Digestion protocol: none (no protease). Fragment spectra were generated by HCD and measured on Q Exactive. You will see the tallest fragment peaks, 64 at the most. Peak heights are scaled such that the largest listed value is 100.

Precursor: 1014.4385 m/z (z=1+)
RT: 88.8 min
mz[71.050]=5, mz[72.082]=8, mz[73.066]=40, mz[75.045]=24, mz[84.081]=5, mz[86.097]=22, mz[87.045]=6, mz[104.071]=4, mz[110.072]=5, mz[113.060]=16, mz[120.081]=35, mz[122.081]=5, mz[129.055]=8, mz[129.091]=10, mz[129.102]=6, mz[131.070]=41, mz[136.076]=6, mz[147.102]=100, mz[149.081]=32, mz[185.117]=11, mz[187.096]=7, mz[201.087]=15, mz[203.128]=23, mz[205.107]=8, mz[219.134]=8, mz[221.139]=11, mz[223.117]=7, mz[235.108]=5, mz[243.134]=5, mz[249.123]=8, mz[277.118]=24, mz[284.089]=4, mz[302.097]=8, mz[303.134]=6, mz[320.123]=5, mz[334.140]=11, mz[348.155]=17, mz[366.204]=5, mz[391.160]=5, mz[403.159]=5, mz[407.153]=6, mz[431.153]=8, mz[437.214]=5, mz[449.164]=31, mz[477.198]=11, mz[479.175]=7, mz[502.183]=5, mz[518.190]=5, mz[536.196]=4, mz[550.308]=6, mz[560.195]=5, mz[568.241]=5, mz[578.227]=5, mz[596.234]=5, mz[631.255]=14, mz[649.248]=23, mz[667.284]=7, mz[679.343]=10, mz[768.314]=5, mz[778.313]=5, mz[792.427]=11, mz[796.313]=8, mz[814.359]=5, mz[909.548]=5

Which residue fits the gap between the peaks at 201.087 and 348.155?
Taking the difference yields 147.068, in agreement with phenylalanine (F), residue mass 147.068.

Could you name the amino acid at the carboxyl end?
Leucine or isoleucine [L/I].

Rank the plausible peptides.
1. AEFEGDFSL (0.99)

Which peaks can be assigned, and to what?
- 219.134: y2
- 366.204: y3
- 667.284: y6
- 814.359: y7
- 201.087: b2
- 348.155: b3
- 477.198: b4
- 649.248: b6
- 796.313: b7
- 778.313: b7-18
- 768.314: a7
- 284.089: internal EGD-18
- 302.097: internal EGD
- 320.123: internal GDF
- 334.140: internal FEG
- 407.153: internal GDFS
- 449.164: internal FEGD
- 86.097: immonium L/I
- 120.081: immonium F